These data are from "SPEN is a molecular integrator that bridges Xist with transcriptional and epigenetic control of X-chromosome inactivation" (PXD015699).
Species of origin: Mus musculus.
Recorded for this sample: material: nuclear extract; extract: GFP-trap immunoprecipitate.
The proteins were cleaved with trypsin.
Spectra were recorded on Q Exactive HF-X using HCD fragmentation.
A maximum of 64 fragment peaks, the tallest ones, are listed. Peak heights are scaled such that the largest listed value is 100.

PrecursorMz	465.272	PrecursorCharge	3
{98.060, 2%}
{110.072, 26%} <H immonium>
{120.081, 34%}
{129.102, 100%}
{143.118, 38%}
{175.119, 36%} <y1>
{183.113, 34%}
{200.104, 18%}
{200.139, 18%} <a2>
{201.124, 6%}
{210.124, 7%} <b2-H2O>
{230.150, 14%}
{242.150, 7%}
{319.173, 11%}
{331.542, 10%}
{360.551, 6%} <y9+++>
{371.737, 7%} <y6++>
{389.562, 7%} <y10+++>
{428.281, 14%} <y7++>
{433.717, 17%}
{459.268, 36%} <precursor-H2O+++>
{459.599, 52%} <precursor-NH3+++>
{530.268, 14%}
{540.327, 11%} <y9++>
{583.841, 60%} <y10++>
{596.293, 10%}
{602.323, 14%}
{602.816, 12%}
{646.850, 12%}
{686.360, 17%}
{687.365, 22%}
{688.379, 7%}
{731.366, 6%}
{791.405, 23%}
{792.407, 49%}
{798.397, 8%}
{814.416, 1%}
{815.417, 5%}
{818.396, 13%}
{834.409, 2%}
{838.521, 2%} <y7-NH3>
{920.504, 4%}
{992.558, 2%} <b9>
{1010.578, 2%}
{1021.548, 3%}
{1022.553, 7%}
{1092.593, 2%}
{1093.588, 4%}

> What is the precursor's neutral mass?
The neutral mass is 1392.794 Da, from (m/z − 1.00728) × 3.

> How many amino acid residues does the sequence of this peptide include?
Its length is 12 residues.

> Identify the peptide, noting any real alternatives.
- QVSSHIQVLARR | 99%